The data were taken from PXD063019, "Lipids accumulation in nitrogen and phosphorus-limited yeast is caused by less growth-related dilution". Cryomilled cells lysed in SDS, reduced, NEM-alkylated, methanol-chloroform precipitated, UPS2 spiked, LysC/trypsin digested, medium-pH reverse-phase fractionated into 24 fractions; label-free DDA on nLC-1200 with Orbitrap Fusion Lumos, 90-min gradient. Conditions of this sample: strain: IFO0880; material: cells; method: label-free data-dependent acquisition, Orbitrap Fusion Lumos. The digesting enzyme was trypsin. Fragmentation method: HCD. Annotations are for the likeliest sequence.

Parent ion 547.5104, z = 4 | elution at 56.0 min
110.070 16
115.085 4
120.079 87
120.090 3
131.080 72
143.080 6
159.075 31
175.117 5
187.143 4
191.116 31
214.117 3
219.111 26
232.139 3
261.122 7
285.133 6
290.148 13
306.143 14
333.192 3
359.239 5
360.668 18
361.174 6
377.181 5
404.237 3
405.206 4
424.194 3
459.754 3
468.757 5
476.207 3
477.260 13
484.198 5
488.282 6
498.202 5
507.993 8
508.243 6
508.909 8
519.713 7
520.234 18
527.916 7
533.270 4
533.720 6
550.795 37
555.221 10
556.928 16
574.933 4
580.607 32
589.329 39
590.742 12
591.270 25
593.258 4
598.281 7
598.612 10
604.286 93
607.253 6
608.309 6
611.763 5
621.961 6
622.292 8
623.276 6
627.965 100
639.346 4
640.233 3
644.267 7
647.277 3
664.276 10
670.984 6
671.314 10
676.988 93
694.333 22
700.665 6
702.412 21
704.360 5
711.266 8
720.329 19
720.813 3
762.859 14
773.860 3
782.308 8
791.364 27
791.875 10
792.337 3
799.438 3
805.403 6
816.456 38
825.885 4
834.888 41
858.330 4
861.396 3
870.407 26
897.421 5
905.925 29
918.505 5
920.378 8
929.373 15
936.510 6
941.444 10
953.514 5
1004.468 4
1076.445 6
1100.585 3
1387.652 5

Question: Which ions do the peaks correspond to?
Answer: immonium H = 110.070, int(AA-28) = 115.085, immonium F = 120.079, a2 = 131.080, int(AA) = 143.080, b2 = 159.075, y1 = 175.117, int(AF-28) = 191.116, int(AAA) = 214.117, int(AF) = 219.111, int(FH) = 285.133, int(AFA) = 290.148, b3 = 306.143, y3 = 359.239, b4 = 377.181, y8^2 = 477.260, y4 = 488.282, y19^4 = 507.993, y19^4 iso1 = 508.243, y13^3 = 508.909, y14^3 = 527.916, y9^2 = 550.795, y15^3 = 556.928, y16^3 = 580.607, y5 = 589.329, y17^3 = 604.286, y10^2 = 608.309, y18^3 = 627.965, y19^3 = 676.988, y12^2 = 694.333, y20^3 = 700.665, y6 = 702.412, y13^2 = 762.859, y7 = 816.456, y15-18^2 = 825.885, y15^2 = 834.888, y16-18^2 = 861.396, y16^2 = 870.407, y17^2 = 905.925, y18^2 = 941.444, y8 = 953.514, y9 = 1100.585, y12 = 1387.652

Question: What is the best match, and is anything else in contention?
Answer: SAFAAASGHGDDFHNITELAR (confidence 99%)
Likely co-fragmented peptide: VHEYDFEPFEDGR, charge 3, m/z 547.24; its peaks: y2 = 232.139, y4 = 476.207, y5 = 623.276, b5 = 644.267, y6 = 720.329, b7 = 920.378